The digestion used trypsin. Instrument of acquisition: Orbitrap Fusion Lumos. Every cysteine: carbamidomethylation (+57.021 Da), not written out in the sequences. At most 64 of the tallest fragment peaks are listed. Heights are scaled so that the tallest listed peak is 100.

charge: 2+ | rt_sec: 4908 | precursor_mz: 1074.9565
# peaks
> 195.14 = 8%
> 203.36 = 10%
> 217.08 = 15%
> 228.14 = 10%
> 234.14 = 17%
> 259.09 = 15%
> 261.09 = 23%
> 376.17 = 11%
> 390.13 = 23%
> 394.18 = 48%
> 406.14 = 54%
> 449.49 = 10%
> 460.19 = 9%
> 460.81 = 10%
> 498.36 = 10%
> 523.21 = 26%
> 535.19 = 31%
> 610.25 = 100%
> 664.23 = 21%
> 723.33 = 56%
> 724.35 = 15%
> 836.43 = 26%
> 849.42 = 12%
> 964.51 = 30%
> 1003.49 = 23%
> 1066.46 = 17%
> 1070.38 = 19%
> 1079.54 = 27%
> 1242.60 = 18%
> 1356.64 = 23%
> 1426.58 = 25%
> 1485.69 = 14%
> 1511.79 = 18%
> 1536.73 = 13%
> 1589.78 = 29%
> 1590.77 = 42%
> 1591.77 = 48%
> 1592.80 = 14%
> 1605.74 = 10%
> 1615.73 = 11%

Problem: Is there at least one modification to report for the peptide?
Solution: Yes (cyclisation to pyroglutamate on the N-terminus).

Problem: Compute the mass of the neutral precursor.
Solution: That works out to 2147.898 Da: (m/z − 1.00728) × 2.

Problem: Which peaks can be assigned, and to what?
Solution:
217.08 → internal SE
234.14 → y(2)+
259.09 → internal EE
261.09 → internal ME
376.17 → y(3)-H2O+
390.13 → internal MEE
394.18 → y(3)+
406.14 → b(3)+
523.21 → y(4)+
535.19 → b(4)+
610.25 → y(5)+
664.23 → b(5)+
723.33 → y(6)+
836.43 → y(7)+
964.51 → y(8)+
1070.38 → b(8)+
1079.54 → y(9)+
1242.60 → y(10)+
1356.64 → y(11)+
1426.58 → b(11)+
1485.69 → y(12)+

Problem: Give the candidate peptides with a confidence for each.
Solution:
- (-17.03)-QYMEEENYDKIISECSK, near certain, 99%

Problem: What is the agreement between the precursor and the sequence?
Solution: The mass error is -2.0 ppm, as the calculated m/z is 1074.9586.